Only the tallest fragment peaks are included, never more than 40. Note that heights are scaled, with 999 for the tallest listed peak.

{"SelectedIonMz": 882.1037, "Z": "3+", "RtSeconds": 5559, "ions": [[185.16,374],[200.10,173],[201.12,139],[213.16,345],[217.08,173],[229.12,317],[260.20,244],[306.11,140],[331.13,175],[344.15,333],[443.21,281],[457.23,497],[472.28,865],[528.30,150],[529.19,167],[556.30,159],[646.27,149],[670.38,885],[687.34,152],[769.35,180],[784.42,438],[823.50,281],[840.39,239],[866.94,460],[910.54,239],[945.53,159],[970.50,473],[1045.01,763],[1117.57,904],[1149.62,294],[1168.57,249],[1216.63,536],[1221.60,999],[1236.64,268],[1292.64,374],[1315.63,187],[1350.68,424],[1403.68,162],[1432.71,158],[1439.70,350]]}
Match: LDLDVPDSGPPVFAPSNHVSEAQPR
Chance of being right: 90%
Molecular formula: C116H178N32O39
Calculated mass: 2643.2929 Da
Precursor mass error: -1.4 ppm
Share of listed intensity explained: 36%
Protein: Pleckstrin homology domain-containing family O member 2 (PLEKHO2, Q8TD55)
Position in protein: 173-197
Species: Homo sapiens
Residues the ladder does not order: L1-D2, L3-D4, P6-G9, P10-V12, P15-V19, S20-R25
Peak assignments:
| m/z | ion |
|---|---|
| 201.12 | a2 |
| 229.12 | b2 |
| 344.15 | internal DLD |
| 443.21 | internal DLDV |
| 457.23 | b4 |
| 528.30 | a5 |
| 556.30 | b5 |
| 687.34 | y6 |
| 866.94 | y16++ |
| 1045.01 | y20++ |
| 1221.60 | y11 |
| 1292.64 | y12 |
| 1439.70 | y13 |
Probably co-isolated: TASTSFTNIAYDLC(cam)AK (2+, m/z 881.92): y6 769.35, y7 840.39, y10 1168.57, y11 1315.63

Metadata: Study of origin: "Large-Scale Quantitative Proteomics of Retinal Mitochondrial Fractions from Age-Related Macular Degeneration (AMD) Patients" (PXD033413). The sample was taken from Homo sapiens. Experimental condition: material: retinal pigment epithelium, organelle-enriched fraction; clinical group: no AMD (Minnesota Grading System stage 1). Digestion: trypsin. The data come from Orbitrap Fusion Lumos.